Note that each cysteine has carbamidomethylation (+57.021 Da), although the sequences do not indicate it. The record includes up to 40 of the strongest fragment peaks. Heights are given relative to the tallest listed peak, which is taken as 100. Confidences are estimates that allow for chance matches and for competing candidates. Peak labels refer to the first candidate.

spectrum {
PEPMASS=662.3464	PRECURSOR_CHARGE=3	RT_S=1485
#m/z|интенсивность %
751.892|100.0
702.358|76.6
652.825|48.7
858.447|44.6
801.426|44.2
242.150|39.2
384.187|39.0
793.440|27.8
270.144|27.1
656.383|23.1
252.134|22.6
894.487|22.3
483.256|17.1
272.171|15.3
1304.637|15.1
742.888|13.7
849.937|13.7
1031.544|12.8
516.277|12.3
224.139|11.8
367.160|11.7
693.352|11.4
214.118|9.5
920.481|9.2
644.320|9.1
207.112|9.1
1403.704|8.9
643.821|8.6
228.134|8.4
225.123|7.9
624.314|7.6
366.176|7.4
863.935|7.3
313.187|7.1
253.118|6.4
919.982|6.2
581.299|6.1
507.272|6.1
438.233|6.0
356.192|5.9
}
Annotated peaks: 214.118 [NV internal], 228.134 [LN internal], 242.150 [a2], 252.134 [b2-H2O], 253.118 [b2-NH3], 270.144 [b2], 272.171 [y2], 313.187 [NVV internal], 356.192 [a3], 366.176 [b3-H2O], 367.160 [b3-NH3], 384.187 [b3], 483.256 [b4], 507.272 [y9-H2O²⁺], 516.277 [y9²⁺], 624.314 [y11²⁺], 643.821 [y12-H2O²⁺], 644.320 [y12-H2O²⁺ isotope], 652.825 [y12²⁺], 656.383 [y6], 693.352 [y13-H2O²⁺], 702.358 [y13²⁺], 742.888 [y14-H2O²⁺], 751.892 [y14²⁺], 793.440 [y7], 801.426 [y15²⁺], 849.937 [y16-NH3²⁺], 858.447 [y16²⁺], 894.487 [y8], 1031.544 [y9], 1304.637 [y12], 1403.704 [y13]
Suggested sequence: [+42.0106]-NLNVVVGSEHTHGAQKPR
Assignment confidence: 60%
Competing matches: none
Precursor neutral mass: 1984.017 Da

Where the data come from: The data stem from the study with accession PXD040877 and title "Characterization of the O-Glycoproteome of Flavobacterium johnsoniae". In terms of species, the sample is from Flavobacterium johnsoniae UW101. Conditions of this sample: strain: UW101; extract: SDS-PAGE gel bands, trypsin digest. Cleavage enzyme: trypsin. Recorded on Orbitrap Fusion Lumos.